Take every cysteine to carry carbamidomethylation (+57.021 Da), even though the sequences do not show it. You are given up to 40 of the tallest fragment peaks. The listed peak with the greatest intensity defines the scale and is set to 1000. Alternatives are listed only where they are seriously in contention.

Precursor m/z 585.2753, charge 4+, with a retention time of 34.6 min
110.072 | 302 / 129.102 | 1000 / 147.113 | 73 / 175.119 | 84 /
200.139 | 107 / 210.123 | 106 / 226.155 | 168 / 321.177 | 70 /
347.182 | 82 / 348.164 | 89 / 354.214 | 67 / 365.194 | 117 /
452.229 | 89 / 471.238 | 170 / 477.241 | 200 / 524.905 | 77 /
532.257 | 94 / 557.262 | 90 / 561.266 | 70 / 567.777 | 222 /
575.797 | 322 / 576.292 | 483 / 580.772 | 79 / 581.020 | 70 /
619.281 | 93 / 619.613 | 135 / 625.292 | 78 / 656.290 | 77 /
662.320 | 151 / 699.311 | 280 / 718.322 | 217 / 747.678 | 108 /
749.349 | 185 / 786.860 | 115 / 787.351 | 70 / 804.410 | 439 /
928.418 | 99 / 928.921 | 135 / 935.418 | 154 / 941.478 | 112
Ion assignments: 110.072 [immonium H], 567.777 [y11^2], 718.322 [y14^2], 477.241 [y4], 749.349 [y7], 226.155 [b2], 935.418 [y9], 662.320 [y6], 619.613 [y17^3 M+1], 928.921 [y17^2 M+1], 786.860 [y15^2], 747.678 [y20^3], 928.418 [y17^2], 532.257 [y10^2], 619.281 [y17^3], 452.229 [b7^2], 175.119 [y1], 580.772 [precursor-H2O^4], 625.292 [y12^2], 524.905 [y15^3], 581.020 [precursor-NH3^4], 354.214 [b3]
Putative peptide: PKQEPWHGEN(deam)AKGESGQSTNR
Confidence: near certain
PTMs: deamidation on N10 | Formula: C97H148N32O36 | Theoretical neutral mass: 2337.0734 Da | Precursor mass error: -0.6 ppm | Share of listed intensity explained: 44% | Protein's organism: Homo sapiens | Order not fixed by the main ion series: P5-W6, G8-E9, G13-E14, G16-Q17, S18-N20

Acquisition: The sample derives from Homo sapiens. Conditions of this sample: material: ejaculated spermatozoa. Fragmentation used: HCD.